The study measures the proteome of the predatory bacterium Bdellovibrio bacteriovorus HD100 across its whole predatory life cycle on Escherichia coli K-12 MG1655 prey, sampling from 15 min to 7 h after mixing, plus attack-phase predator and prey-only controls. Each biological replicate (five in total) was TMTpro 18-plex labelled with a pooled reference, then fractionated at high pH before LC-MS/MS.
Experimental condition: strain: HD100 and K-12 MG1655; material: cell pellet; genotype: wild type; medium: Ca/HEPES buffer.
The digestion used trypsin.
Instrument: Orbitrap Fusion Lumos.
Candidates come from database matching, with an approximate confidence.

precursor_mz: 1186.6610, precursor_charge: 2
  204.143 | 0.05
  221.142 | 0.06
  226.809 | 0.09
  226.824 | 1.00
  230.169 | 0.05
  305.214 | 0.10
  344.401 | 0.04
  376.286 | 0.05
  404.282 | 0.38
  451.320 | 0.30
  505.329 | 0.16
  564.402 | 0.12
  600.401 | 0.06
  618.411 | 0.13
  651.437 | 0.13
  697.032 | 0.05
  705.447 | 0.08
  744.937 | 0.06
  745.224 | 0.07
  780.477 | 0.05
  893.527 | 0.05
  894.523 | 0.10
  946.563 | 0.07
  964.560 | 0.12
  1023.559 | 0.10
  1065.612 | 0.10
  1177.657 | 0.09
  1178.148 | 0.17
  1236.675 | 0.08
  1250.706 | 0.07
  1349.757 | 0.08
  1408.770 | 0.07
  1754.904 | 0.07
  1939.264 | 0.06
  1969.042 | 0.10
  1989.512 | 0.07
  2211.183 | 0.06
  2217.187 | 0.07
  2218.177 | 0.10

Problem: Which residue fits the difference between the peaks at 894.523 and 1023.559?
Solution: The gap amounts to 129.036; the matching residue is glutamate (E) at residue mass 129.043.

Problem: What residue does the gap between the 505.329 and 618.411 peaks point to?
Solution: The peaks are 113.082 apart, matching leucine or isoleucine (L/I) with residue mass 113.084.

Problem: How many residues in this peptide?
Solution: 17 amino acid residues.

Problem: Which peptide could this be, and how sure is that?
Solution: [TMTpro]-VTLSTSATANVENESLK[TMTpro], probability 0.99

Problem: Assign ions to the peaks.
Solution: 451.320 -> y1, 564.402 -> y2, 651.437 -> y3, 780.477 -> y4, 894.523 -> y5, 1023.559 -> y6, 1236.675 -> y8, 1408.770 -> y10, 1754.904 -> y14, 1969.042 -> y16, 404.282 -> b1, 505.329 -> b2, 618.411 -> b3, 705.447 -> b4, 893.527 -> b6, 964.560 -> b7, 1065.612 -> b8, 1349.757 -> b11, 600.401 -> b3-H2O, 946.563 -> b7-H2O, 376.286 -> a1, 1177.657 -> precursor-H2O^2, 1178.148 -> precursor-NH3^2, 305.214 -> whole tag

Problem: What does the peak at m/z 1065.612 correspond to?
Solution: mz=1065.612; ion=b8; description=the first 8 residues (VTLSTSAT), charge 1+

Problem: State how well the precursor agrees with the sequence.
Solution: Theoretical m/z = 1186.6619, thus error = -0.7 ppm.